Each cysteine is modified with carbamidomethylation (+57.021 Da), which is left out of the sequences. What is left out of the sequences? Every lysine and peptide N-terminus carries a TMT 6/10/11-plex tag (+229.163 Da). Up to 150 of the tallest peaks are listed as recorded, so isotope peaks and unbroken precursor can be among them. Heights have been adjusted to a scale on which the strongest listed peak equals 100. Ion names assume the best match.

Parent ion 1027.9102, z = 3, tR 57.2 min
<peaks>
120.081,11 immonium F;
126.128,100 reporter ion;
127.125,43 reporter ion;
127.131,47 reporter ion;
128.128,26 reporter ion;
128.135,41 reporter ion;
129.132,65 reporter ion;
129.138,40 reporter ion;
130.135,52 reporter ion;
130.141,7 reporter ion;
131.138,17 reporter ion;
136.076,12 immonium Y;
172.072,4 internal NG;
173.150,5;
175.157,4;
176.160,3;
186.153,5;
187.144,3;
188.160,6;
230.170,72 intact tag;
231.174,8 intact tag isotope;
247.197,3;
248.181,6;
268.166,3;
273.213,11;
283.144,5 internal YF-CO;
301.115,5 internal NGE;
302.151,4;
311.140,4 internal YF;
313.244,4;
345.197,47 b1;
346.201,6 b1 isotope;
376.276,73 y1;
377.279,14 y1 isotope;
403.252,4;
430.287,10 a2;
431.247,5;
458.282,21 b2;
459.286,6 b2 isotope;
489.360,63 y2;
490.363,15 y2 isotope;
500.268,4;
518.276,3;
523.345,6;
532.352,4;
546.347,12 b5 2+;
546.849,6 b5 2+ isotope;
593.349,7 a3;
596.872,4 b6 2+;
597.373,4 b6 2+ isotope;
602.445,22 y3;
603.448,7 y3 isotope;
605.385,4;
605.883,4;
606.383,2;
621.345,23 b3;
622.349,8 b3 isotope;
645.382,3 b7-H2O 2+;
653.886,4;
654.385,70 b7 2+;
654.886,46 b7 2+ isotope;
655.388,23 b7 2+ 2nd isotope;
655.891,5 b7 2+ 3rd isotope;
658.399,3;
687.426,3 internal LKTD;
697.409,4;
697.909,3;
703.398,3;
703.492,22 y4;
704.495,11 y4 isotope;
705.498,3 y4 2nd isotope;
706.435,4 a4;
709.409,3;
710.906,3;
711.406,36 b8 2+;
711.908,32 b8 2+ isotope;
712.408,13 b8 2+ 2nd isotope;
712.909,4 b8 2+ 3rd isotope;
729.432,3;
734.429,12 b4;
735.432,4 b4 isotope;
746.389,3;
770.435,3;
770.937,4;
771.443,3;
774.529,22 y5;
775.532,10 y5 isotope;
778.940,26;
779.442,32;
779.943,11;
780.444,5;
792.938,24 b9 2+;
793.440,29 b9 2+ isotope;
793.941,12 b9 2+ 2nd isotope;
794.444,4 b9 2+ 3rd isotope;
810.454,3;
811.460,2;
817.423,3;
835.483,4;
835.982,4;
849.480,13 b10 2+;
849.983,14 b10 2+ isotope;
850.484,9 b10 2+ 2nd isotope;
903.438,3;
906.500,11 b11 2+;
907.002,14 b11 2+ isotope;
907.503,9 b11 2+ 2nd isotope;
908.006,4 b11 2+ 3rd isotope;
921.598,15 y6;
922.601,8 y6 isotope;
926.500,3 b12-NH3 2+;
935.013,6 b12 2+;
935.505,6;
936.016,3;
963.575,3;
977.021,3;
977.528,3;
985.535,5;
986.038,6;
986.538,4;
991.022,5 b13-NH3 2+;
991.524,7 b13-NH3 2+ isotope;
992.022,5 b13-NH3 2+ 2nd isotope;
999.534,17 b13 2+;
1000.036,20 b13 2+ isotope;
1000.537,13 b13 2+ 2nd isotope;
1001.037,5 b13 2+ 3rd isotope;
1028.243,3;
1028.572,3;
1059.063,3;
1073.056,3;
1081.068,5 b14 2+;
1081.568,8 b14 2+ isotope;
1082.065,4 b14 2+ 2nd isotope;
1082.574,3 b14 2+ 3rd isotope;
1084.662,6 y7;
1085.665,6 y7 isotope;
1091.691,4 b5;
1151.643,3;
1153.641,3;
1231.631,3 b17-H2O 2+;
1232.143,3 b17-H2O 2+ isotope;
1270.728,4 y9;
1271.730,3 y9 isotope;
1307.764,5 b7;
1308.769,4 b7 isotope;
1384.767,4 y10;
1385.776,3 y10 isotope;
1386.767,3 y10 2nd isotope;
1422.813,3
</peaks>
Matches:
1. DLYLKTDNYINGEYFATIIK: almost certain
Formula: C136[13C]12H228N27[15N]3O40; Theoretical neutral mass: 3080.7043 Da; Cleavages seen: 19 of 19; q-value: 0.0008; Protein: AMP deaminase 1 (Ampd1, Q3V1D3); Position in protein: 387-406; Residues the ladder does not order: none

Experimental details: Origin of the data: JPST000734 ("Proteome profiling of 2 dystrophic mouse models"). The sample under study is from Mus musculus. Recorded for this sample: strain: C57BL/6 background; material: tibialis anterior muscle; health: mixed: healthy and Duchenne muscular dystrophy models; time: 16 weeks of age; multiplexed genotypes: wild type, mdx, mdx52 (3 mice each); fraction: IEF fraction 50. The sample was digested using trypsin. Instrument: Q Exactive; fragmentation: HCD.